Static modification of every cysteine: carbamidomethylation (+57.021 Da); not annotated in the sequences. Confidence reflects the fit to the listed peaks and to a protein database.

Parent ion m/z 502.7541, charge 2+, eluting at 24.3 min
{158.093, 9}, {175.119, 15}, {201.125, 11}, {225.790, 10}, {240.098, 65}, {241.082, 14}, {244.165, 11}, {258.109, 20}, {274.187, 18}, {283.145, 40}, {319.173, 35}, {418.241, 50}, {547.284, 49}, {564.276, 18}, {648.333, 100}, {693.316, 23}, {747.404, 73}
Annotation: y1-NH3 at 158.093; y1 at 175.119; VT internal at 201.125; b2-H2O at 240.098; b2-NH3 at 241.082; b2 at 258.109; y3 at 319.173; y4 at 418.241; y5 at 547.284; y6 at 648.333; y7 at 747.404
Top hit: EQVTEVSGR (near certain)
Matched intensity: 78%; Neutral mass: 1003.494 Da; Residues whose order the peaks leave open: E1-Q2, S7-G8

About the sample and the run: This one is from Pseudomonas aeruginosa PAO1. Recorded for this sample: material: cells; medium: M9 minimal medium; time: 16 h (mid-log phase). Digested with trypsin. The instrument in this experiment was Q Exactive.